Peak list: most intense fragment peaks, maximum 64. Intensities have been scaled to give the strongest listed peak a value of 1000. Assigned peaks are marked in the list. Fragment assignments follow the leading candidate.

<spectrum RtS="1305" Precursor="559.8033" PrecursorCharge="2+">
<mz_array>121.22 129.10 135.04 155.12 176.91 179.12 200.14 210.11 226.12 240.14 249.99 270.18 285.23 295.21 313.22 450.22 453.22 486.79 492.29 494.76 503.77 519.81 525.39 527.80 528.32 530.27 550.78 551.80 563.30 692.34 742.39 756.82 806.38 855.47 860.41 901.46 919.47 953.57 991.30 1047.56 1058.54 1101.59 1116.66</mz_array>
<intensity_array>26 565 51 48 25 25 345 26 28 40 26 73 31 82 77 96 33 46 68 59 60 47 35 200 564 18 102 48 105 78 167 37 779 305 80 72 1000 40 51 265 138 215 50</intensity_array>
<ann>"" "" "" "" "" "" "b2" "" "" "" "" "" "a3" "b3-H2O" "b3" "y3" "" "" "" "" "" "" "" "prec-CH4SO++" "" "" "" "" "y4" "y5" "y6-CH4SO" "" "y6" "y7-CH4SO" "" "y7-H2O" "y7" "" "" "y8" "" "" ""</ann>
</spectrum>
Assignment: AKINEIRQM(+15.99) (very high, 99%)
Chemical formula: C46H83N15O15S
Calculated monoisotopic mass: 1117.5914 Da
Bond coverage: 6 of 8
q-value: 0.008
Protein's organism: Homo sapiens

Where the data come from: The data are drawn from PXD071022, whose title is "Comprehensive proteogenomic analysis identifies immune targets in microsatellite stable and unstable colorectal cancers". The sample comes from Homo sapiens. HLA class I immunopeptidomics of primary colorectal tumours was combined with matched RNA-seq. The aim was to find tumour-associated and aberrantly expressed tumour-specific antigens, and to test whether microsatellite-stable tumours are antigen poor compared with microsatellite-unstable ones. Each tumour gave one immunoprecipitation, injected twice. Conditions of this sample: material: primary tumor tissue (colon); clinical group: colorectal adenocarcinoma; extract: HLA class I peptides (W6/32 immunoprecipitation). Take into account that no protease digestion was applied to these peptides. The instrument used was Orbitrap Ascend.